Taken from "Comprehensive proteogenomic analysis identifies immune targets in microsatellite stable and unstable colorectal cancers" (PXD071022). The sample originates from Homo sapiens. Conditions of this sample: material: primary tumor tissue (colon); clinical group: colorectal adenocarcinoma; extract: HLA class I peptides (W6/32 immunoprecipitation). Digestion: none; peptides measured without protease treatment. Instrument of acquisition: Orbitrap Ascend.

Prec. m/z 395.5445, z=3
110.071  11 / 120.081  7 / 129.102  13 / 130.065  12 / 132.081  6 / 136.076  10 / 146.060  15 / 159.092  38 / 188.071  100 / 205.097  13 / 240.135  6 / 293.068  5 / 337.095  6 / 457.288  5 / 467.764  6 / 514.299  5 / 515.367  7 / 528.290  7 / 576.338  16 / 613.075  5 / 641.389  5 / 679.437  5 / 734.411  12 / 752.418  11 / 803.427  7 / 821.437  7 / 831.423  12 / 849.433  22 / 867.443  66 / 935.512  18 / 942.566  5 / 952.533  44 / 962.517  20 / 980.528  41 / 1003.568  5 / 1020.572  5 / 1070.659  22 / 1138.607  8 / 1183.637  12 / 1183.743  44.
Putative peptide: ATRKHGTDLW
Confidence: 90%
Other candidates: none in contention
Mods: none
Chemical formula: C52H81N17O15
Error: +1.6 ppm
Intensity explained: 45%
Bond coverage: 4 of 9
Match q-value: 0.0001
Protein: ADP-ribosylation factor GTPase-activating protein 3 (ARFGAP3, Q9NP61)
Stretches of unproven order: A1-K4, H5-T7
Marked peaks: 110.07 is immonium H, 159.09 is immonium W, 205.10 is y1, 457.29 is b4, 576.34 is b5-H2O, 734.41 is b7-H2O, 752.42 is b7, 849.43 is b8-H2O, 867.44 is b8, 952.53 is a9, 962.52 is b9-H2O, 980.53 is b9